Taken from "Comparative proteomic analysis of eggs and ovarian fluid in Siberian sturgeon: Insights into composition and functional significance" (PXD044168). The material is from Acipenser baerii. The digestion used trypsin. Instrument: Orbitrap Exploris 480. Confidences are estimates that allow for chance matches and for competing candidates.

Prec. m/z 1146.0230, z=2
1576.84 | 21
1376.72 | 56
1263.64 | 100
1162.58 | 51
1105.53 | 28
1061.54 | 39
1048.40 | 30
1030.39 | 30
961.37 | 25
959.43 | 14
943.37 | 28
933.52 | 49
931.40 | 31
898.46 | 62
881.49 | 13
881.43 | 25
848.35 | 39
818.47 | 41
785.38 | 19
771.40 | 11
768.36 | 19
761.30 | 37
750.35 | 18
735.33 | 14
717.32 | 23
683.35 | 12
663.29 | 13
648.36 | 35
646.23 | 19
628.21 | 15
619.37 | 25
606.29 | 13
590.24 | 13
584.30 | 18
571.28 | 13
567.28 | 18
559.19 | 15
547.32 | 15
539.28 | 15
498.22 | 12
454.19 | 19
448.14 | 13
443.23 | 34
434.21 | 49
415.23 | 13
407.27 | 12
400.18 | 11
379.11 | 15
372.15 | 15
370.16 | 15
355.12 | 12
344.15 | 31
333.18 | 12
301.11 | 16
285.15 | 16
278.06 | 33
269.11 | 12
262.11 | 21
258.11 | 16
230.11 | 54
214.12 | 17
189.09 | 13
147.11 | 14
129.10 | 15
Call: TQNVYELQEVGVQGVC[+45.9877]QTSY
Probability: 90%
PTMs: methylthio (MMTS) blocking on C16
Theoretical neutral mass: 2290.0246 Da
Precursor mass error: +3.0 ppm
Matched intensity: 16%
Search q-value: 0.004
Protein match: Vitellogenin (EOD39_12989, A0A662YPP2)
Peptide ends: one end was not made by the enzyme
Residues whose order the peaks leave open: T1-Q2, L7-E9, V10-C16, S19-Y20
Explained peaks: 230.11 b2 | 443.23 b4 | 344.15 b3 | 1105.53 b9 | 717.32 b6-18 | 370.16 y3 | 959.43 b8-17 | 735.33 b6 | 606.29 b5 | 269.11 y2 | 498.22 y4